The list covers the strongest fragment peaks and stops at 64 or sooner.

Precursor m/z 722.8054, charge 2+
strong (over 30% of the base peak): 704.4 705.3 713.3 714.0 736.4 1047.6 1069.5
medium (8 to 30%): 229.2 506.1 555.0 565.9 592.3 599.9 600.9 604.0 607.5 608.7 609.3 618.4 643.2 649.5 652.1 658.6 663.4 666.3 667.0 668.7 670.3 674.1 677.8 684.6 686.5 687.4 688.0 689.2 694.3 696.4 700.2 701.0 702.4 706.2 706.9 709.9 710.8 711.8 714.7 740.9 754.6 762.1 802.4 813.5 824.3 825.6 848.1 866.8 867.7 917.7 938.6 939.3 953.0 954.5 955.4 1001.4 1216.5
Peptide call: DLFDSMDDW(+31.99)LR (80%)
Observed mass: 1443.596 Da
Peak annotations: 1069.5: y8 | 736.4: y5 | 954.5: y7 | 955.4: y7+i | 229.2: b2 | 1216.5: y9 | 824.3: b7 | 939.3: b8

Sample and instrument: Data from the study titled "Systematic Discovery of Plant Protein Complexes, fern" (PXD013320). The specimen is from Ceratopteris richardii. Conditions of this sample: run type: fraction series; material: frond extract; extract: native extract, size exclusion chromatography. Digest: trypsin. Note that the instrument was Orbitrap Fusion. The fragment scans are low resolution (about ±0.5 m/z).